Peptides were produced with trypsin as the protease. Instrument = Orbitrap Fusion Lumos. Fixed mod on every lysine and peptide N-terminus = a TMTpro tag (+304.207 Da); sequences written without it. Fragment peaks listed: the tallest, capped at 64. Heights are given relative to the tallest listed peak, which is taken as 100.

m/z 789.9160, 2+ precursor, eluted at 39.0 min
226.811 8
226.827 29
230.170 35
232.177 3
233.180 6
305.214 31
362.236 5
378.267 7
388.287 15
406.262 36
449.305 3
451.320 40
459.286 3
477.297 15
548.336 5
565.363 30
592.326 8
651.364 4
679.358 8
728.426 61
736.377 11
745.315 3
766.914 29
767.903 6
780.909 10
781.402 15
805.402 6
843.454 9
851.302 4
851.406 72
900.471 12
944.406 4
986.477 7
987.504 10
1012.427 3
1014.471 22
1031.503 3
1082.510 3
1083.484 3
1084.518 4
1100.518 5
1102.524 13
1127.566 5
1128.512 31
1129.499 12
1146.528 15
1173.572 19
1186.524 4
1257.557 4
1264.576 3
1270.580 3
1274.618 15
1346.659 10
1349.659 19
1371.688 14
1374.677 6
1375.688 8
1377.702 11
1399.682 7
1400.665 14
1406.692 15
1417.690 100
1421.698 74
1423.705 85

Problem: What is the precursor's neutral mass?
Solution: The neutral mass is 1577.817 Da, from (m/z − 1.00728) × 2.

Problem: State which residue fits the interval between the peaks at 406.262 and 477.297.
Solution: The distance between the peaks is 71.035, which fits the residue mass of alanine (A), 71.037.

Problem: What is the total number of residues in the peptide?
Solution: Its length is 9 residues.

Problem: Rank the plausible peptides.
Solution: TAS(fo)SGDYNK [strong]

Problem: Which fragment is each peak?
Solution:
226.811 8 ?
226.827 29 ?
230.170 35 ?
232.177 3 ?
233.180 6 ?
305.214 31 intact tag
362.236 5 ?
378.267 7 a(1)
388.287 15 ?
406.262 36 b(1)
449.305 3 a(2)
451.320 40 y(1)
459.286 3 b(2)-H2O
477.297 15 b(2)
548.336 5 y(2)-NH3
565.363 30 y(2)
592.326 8 b(3)
651.364 4 a(4)
679.358 8 b(4)
728.426 61 y(3)
736.377 11 b(5)
745.315 3 ?
766.914 29 ?
767.903 6 ?
780.909 10 precursor-H2O^2
781.402 15 precursor-NH3^2
805.402 6 ?
843.454 9 y(4)
851.302 4 ?
851.406 72 b(6)
900.471 12 y(5)
944.406 4 ?
986.477 7 a(7)
987.504 10 y(6)
1012.427 3 ?
1014.471 22 b(7)
1031.503 3 ?
1082.510 3 ?
1083.484 3 ?
1084.518 4 y(7)-H2O
1100.518 5 a(8)
1102.524 13 y(7)
1127.566 5 ?
1128.512 31 b(8)
1129.499 12 ?
1146.528 15 ?
1173.572 19 y(8)
1186.524 4 ?
1257.557 4 ?
1264.576 3 ?
1270.580 3 ?
1274.618 15 ?
1346.659 10 ?
1349.659 19 ?
1371.688 14 ?
1374.677 6 ?
1375.688 8 ?
1377.702 11 ?
1399.682 7 ?
1400.665 14 ?
1406.692 15 ?
1417.690 100 ?
1421.698 74 ?
1423.705 85 ?

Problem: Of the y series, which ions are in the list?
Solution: y1, y2, y3, y4, y5, y6, y7 and y8.

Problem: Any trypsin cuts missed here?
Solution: No missed sites.